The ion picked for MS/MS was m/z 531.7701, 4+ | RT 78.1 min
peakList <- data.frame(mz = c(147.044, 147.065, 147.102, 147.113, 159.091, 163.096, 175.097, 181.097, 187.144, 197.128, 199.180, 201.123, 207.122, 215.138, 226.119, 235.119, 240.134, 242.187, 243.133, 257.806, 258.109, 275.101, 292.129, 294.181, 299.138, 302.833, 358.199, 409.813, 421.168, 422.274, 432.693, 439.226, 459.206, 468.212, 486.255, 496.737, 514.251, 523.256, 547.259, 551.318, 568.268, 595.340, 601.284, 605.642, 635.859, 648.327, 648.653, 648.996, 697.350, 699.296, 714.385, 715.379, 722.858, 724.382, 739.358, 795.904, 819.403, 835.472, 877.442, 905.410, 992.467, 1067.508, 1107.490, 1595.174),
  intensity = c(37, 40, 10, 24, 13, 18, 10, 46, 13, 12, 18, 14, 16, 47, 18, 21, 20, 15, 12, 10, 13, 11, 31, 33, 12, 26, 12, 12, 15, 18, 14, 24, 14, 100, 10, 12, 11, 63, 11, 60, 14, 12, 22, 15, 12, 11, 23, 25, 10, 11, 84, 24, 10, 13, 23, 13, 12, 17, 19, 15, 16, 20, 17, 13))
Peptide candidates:
  YQEILKELDDYYEKFK	99%
Mods: none
Calculated mass: 2123.0463 Da
Precursor error: +2.4 ppm
Matched intensity: 31%
Cleavages seen: 12 of 15
Organism: Mus musculus
Marked peaks:
- y1+, 147.11
- b2-NH3+, 275.10
- b2+, 292.13
- y2+, 294.18
- b3+, 421.17
- y3+, 422.27
- y6++, 439.23
- int KELD, 486.26
- y7++, 496.74
- y4+, 551.32
- y5-NH3+, 697.35
- y5+, 714.39
- y11++, 739.36
- y12++, 795.90
- y6+, 877.44
- y7+, 992.47
- y8+, 1107.49

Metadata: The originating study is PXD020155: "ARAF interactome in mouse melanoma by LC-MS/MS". The specimen is from Mus musculus. The digestion used trypsin. The instrument in this experiment was Q Exactive HF-X; ions were fragmented by HCD.